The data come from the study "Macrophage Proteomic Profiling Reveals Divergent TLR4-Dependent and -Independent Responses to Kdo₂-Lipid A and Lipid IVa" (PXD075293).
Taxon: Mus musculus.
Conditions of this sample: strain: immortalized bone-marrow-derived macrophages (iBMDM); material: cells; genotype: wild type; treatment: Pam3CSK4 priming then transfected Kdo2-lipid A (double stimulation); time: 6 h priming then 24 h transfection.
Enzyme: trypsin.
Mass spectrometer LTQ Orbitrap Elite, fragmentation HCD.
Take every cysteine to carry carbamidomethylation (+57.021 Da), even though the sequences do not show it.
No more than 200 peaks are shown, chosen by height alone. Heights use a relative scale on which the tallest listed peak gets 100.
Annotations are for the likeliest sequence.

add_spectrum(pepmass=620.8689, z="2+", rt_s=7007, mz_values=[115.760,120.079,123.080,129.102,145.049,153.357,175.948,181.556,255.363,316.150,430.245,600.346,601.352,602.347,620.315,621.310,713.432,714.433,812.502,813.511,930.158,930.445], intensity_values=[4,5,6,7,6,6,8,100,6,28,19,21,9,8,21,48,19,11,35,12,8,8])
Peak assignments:
y3 +PWK: 430.245
y5 +GL: 600.346
y6 +L: 713.432
y7 +V: 812.502
b3 +SDL: 316.150
y1-H2O: 129.102
y5 13C: 601.352
y6 13C: 714.433
y7 13C: 813.511
Likeliest peptide: SDLIVLGLPWK
Est. probability: 0.99
Could also be: -
Modified residues: none
Molecular formula: C60H97N13O15
Theoretical neutral mass: 1239.7227 Da
Error: +0.4 ppm
Share of listed intensity explained: 41%